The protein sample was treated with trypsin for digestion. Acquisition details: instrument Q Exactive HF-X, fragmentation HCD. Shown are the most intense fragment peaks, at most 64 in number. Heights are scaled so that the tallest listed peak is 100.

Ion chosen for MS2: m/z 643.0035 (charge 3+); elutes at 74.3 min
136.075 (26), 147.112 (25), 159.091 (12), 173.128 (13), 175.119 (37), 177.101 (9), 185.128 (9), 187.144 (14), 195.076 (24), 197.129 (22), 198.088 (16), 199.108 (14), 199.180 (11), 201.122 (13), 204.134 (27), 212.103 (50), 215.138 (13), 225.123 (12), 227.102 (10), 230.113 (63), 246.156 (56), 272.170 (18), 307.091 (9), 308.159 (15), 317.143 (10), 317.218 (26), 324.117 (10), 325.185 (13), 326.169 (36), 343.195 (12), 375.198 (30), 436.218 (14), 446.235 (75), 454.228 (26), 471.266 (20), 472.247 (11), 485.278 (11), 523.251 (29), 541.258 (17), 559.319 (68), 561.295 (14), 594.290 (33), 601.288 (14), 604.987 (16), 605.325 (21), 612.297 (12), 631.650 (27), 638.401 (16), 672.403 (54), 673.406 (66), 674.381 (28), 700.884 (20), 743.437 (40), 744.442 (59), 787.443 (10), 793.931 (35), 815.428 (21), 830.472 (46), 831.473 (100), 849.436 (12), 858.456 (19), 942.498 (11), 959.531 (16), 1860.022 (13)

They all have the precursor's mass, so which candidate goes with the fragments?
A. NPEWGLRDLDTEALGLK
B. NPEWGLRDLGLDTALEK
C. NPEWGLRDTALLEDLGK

Choose C, NPEWGLRDTALLEDLGK. In terms of matched b and y ions, the counts are 7 for A, 6 for B and 11 for C.

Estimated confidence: 0.99
Identified fragments: y1 147.11, imm. W 159.09, b2-17 195.08, y2 204.13, b2 212.10, y3 317.22, b3-17 324.12, y9-18^2+ 471.27, y5 561.30, y16^3+ 604.99, y16^3+ 13C 605.33, y6 674.38, y13^2+ 700.88, y7 787.44, y14^2+ 793.93, y15-18^2+ 849.44, y15^2+ 858.46, y9-17 942.50, y9 959.53